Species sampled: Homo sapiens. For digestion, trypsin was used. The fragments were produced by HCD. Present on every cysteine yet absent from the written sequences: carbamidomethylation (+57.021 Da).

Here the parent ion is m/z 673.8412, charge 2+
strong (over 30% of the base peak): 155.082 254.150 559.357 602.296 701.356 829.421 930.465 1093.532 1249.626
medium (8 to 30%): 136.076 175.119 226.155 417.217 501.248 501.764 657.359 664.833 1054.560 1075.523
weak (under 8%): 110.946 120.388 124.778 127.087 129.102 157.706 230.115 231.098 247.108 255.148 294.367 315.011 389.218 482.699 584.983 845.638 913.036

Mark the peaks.
155.082 = b2; 1093.532 = y8; 930.465 = y7; 254.150 = b3; 829.421 = y6; 701.356 = y5; 1249.626 = y10; 602.296 = y4; 136.076 = imm. Y; 175.119 = y1; 226.155 = a3; 501.248 = y3; 1075.523 = y8-H2O; 417.217 = b4; 664.833 = precursor-H2O(2+); 389.218 = a4; 127.087 = a2; 230.115 = internal-TQ

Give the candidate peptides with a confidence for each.
PGVYTQVTYYR
Assignment confidence: confident

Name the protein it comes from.
Transmembrane protease serine 11A (TMPRSS11A, Q6ZMR5), residues 399 to 409.

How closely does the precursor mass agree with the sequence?
The calculated m/z is 673.8406, so the error is +0.9 ppm.